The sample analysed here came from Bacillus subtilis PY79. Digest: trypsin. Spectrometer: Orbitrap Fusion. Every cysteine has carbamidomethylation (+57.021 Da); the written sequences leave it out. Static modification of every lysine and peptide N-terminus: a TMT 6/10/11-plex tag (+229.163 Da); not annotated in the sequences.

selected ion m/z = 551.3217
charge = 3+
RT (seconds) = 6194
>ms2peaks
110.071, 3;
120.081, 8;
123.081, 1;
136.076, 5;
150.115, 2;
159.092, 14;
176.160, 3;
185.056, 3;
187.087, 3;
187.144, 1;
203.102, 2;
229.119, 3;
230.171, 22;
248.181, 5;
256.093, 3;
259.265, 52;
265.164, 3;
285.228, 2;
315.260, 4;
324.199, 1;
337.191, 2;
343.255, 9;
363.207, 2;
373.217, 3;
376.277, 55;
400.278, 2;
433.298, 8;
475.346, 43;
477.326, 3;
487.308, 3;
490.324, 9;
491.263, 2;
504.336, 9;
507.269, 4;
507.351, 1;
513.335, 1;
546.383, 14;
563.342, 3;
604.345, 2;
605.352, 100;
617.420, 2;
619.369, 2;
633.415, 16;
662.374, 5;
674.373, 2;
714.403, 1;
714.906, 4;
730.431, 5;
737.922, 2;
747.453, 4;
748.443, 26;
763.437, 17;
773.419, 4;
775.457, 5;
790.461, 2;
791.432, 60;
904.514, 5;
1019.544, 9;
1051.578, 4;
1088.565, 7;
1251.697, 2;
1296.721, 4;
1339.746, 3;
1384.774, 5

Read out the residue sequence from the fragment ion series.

A precursor at m/z 551.3217 with charge 3+ means a neutral mass of 1650.943 Da.

y ladder, read from the C-terminal end, beginning with water plus a proton (19.018):
y1 376.277: +357.259 = K(+229.16)
y2 475.346: +99.069 = V
y3 546.383: +71.037 = A
y4 633.415: +87.032 = S
y5 748.443: +115.028 = D
Taking the last y ion from MH+ leaves 903.51 = an unassigned stretch

b-ion series, N-terminus onward, starting at 1.007 (a proton):
b1 343.255: +342.248 = L/I with the terminal +229.16
b2 490.324: +147.069 = F
b3 605.352: +115.028 = D
b4 791.432: +186.080 = W
b5 904.514: +113.082 = L/I
b6 1019.544: +115.030 = D

This spectrum was matched to LFDWIDSAVK, which has a computed mass of 1650.939 Da. These steps cannot tell L from I.

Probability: 99%
Fragment annotation: 605.352 is b3, 791.432 is b4, 376.277 is y1, 475.346 is y2, 748.443 is y5, 230.171 is cleaved tag, 763.437 is a4, 633.415 is y4, 159.092 is W immonium, 546.383 is y3, 1019.544 is b6, 490.324 is b2, 343.255 is b1, 120.081 is F immonium, 1088.565 is b7-H2O, 730.431 is y5-H2O, 904.514 is b5, 773.419 is b4-H2O, 315.260 is a1, 229.119 is int ID